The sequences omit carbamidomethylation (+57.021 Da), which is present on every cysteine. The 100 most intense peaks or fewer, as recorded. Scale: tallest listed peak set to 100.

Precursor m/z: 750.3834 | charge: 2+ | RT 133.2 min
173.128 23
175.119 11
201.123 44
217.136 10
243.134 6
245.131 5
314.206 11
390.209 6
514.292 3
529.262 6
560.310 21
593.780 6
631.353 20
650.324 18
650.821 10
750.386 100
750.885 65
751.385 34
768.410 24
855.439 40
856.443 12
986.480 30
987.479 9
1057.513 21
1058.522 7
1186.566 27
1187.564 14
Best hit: SLIEAMSHAGITNR
Confidence in the match: confident, 99%
Modifications: none
Theoretical neutral mass: 1498.7562 Da
Share of listed intensity explained: 97%
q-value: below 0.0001
Taxon: Pseudomonas putida
Measured neutral mass: 1498.752 Da
Order not fixed by the main ion series: S1-L2, G10-I11, T12-N13
Peaks accounted for: y1 175.119, y3 390.209, y5 560.310, y6 631.353, y7 768.410, y8 855.439, y9 986.480, y10 1057.513, y10^2 529.262, y11 1186.566, y11^2 593.780, y12^2 650.324, b2 201.123, b3 314.206, b5 514.292, a2 173.128, parent^2 750.386, int(IE) 243.134, y12^2 iso1 650.821, parent^2 iso1 750.885, parent^2 iso2 751.385, y8 iso1 856.443, y9 iso1 987.479, y10 iso1 1058.522, y11 iso1 1187.564

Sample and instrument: The sample is from Pseudomonas putida KT2440. Sample details: strain: PaW85 (KT2440 isogenic); material: whole cells; genotype: rluA deletion; medium: M9 glucose + casamino acids; time: mid-log phase. Proteins were proteolysed with trypsin. Instrument: LTQ Orbitrap XL.